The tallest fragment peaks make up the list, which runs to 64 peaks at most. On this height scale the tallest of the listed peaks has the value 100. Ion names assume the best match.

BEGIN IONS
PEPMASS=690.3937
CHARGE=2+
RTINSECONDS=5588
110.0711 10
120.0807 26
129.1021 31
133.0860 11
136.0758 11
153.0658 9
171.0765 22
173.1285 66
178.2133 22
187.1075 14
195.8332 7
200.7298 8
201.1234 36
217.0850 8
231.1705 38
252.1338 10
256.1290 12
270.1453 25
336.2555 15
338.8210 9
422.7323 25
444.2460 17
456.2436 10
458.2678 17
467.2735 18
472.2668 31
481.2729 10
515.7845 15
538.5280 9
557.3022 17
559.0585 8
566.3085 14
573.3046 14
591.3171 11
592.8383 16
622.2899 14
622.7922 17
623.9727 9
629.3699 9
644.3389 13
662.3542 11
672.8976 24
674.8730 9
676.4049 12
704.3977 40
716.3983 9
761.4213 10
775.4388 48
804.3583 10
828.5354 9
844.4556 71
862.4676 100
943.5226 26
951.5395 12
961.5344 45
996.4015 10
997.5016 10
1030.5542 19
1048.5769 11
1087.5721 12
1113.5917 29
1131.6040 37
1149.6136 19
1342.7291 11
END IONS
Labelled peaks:
mz,ion
862.4676,b8
844.4556,b8-H2O
173.1285,a2
775.4388,b7
961.5344,b9
704.3977,b6
231.1705,y2
1131.6040,b11-H2O
201.1234,b2
472.2668,b9-H2O 2+
120.0807,Imm-F
943.5226,b9-H2O
422.7323,b8-H2O 2+
1149.6136,b11
1030.5542,b10-H2O
444.2460,b4
515.7845,b10-H2O 2+
187.1075,internal SV
566.3085,b11-H2O 2+
573.3046,b5-H2O
676.4049,a6
591.3171,b5
1048.5769,b10
481.2729,b9 2+
Match: SLDKFLASVSTVL (99%)
PTMs: none | Chemical formula: C63H106N14O20 | Calculated monoisotopic mass: 1378.7708 Da | Precursor error: +1.5 ppm | Explained intensity: 58% | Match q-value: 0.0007 | Source protein: Hemoglobin subunit alpha (HBA1, P69905) | Location: 125-137 | Precursor neutral mass: 1378.773 Da | Order not fixed by the main ion series: S1-L2, D3-K4, V12-L13

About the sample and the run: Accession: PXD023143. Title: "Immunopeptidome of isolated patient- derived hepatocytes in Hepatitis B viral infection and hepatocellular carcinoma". The sample analysed here came from Homo sapiens. Experimental condition: extract: HLA-I bound peptides (immunoprecipitation). The samples were not digested with a protease. Fragmentation was carried out by HCD, with Orbitrap Fusion Lumos as the instrument.